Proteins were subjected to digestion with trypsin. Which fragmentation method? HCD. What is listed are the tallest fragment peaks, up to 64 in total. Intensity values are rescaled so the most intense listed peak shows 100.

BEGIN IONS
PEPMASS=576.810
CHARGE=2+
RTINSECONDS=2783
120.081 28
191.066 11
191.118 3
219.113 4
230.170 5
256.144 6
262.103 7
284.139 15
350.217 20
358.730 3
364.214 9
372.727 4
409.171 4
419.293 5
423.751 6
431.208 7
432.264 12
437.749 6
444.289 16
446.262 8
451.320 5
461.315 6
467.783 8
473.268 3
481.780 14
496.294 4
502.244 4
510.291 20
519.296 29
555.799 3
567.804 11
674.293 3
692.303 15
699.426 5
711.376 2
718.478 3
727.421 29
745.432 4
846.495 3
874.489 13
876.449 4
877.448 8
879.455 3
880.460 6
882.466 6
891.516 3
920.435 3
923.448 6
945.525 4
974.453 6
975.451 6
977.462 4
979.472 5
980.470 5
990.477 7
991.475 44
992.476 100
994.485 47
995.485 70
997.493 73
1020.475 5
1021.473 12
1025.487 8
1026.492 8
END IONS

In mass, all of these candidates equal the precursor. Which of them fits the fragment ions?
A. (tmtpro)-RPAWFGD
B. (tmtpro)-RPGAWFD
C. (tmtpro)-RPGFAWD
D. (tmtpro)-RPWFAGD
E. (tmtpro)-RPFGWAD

Option D: (tmtpro)-RPWFAGD.

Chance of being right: 95%
Ions assigned:
120.081: Imm-F
191.066: y2
262.103: y3
409.171: y4
431.208: int PWF
437.749: b4-NH3++
446.262: b4++
461.315: b1
473.268: b5-NH3++
481.780: b5++
502.244: int PWFA
510.291: b6++
567.804: parent-H2O++
674.293: y6-H2O
692.303: y6
727.421: b3-NH3
874.489: b4-NH3
891.516: b4
945.525: b5-NH3